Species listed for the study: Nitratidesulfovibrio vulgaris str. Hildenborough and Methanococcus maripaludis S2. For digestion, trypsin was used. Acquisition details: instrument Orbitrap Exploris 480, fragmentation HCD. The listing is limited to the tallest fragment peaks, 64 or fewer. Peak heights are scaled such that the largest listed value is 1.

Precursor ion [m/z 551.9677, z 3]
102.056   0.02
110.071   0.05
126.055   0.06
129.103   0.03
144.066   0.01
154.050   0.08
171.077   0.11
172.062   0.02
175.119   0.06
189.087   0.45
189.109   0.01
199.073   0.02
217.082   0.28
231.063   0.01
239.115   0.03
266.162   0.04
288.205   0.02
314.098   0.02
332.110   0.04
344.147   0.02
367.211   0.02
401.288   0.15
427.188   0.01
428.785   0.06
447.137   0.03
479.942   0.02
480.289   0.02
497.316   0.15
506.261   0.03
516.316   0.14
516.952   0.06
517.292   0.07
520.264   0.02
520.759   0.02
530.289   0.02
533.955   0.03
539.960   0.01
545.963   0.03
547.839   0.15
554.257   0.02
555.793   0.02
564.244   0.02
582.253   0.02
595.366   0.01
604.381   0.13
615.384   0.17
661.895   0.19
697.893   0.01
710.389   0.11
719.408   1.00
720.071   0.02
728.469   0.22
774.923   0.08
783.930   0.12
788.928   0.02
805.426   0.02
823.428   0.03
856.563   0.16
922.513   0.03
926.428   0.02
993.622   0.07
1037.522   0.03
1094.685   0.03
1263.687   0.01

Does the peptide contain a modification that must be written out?
No, nothing to report.

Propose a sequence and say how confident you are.
SEDDLTHKLVDIIR
Estimated confidence: 0.99

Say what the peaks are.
[(102.056, "Imm-E"), (110.071, "Imm-H"), (175.119, "y1"), (189.087, "a2"), (199.073, "b2-H2O"), (217.082, "b2"), (231.063, "int(DD)"), (239.115, "int(TH)"), (266.162, "int(HK)"), (288.205, "y2"), (314.098, "b3-H2O"), (332.110, "b3"), (344.147, "int(DDL)"), (367.211, "int(THK)"), (401.288, "y3"), (428.785, "y7^2"), (447.137, "b4"), (479.942, "y12^3"), (497.316, "y8^2"), (516.316, "y4"), (545.963, "precursor-H2O^3"), (547.839, "y9^2"), (604.381, "y10^2"), (615.384, "y5"), (661.895, "y11^2"), (719.408, "y12^2"), (728.469, "y6"), (774.923, "y13-H2O^2"), (783.930, "y13^2"), (856.563, "y7"), (926.428, "b8"), (993.622, "y8")]